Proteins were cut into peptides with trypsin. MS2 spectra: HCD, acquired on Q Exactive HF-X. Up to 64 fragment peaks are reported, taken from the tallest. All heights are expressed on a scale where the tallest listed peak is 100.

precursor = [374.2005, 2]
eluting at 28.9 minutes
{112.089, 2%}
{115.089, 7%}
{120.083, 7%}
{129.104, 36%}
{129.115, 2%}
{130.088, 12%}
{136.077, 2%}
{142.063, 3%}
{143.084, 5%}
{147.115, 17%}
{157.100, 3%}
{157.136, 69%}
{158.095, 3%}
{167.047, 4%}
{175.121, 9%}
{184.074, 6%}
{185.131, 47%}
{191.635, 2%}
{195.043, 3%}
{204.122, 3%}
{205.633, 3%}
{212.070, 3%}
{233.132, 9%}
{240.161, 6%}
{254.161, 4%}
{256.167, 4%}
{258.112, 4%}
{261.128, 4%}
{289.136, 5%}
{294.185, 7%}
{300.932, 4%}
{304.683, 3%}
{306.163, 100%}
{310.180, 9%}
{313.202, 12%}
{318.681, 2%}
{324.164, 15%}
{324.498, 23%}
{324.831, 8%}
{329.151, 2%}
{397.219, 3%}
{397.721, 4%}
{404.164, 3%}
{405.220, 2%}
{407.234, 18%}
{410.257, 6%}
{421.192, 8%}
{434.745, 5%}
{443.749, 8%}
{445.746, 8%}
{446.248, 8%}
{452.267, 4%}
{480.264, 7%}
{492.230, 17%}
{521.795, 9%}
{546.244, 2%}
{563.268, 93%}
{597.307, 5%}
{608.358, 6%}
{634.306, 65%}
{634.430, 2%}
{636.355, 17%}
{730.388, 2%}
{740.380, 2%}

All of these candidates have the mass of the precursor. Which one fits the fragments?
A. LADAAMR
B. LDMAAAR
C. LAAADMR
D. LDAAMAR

(C)

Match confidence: very strong
Annotated peaks: imm. R-NH3 at 112.089, int. AA-CO at 115.089, imm. R at 129.115, int. AA at 143.084, a2 at 157.136, y1-NH3 at 158.095, y1 at 175.121, b2 at 185.131, b3 at 256.167, int. AAD at 258.112, y2-NH3 at 289.136, y2 at 306.163, int. AAAD at 329.151, y3-NH3 at 404.164, y3 at 421.192, y4 at 492.230, y5-NH3 at 546.244, y5 at 563.268, y6 at 634.306